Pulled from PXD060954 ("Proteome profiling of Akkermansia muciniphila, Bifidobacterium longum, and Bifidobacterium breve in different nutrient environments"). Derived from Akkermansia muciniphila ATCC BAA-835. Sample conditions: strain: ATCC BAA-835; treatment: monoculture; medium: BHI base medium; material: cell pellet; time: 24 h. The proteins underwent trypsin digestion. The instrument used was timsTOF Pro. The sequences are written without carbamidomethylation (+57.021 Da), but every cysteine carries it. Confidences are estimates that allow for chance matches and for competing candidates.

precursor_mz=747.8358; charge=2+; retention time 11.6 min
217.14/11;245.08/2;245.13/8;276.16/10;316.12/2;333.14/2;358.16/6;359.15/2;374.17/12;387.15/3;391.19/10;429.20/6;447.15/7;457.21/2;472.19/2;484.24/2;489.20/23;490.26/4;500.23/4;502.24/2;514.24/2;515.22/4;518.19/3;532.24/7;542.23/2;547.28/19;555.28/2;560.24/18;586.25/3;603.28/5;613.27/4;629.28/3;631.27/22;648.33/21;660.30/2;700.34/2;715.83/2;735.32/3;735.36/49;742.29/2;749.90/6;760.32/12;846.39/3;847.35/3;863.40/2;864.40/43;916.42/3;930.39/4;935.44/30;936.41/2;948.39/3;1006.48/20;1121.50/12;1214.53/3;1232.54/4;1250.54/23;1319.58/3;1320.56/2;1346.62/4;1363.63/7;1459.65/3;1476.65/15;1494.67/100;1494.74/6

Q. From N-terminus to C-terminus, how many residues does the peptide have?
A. Length: 14 residues.

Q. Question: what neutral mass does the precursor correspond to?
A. With 1.00728 as the proton mass, (m/z − 1.00728) × 2 = 1493.657 Da.

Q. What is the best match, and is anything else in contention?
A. MLEDAAESTGVDTR (99%)

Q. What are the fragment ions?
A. precursor+ = 1494.67, y7+ = 735.36, y8+ = 864.40, y9+ = 935.44, y12+ = 1250.54, b4+ = 489.20, b6+ = 631.27, y6+ = 648.33, y10+ = 1006.48, y5+ = 547.28, b5+ = 560.24, y11+ = 1121.50, b7+ = 760.32, b3+ = 374.17, a2+ = 217.14, y3+ = 391.19, y2+ = 276.16, b2+ = 245.13, y13+ = 1363.63, a5+ = 532.24, int(LED) = 358.16, int(LEDA) = 429.20, a6+ = 603.28, y12-H2O+ = 1232.54, y4+ = 490.26, b6-H2O+ = 613.27, b9-H2O+ = 930.39, y8-H2O+ = 846.39, b9+ = 948.39, b8+ = 847.35, int(EDAA) = 387.15, b5-H2O+ = 542.23, int(ED) = 245.08, int(EDA) = 316.12, int(AAES) = 359.15, b13+ = 1320.56

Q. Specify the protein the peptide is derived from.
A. Aldo/keto reductase (Amuc_1807, B2UN14), residues 293 to 306.

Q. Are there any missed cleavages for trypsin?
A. The peptide contains none.

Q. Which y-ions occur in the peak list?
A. y2, y3, y4, y5, y6, y7, y8, y9, y10, y11, y12 and y13.

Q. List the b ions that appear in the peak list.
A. b2, b3, b4, b5, b6, b7, b8, b9 and b13.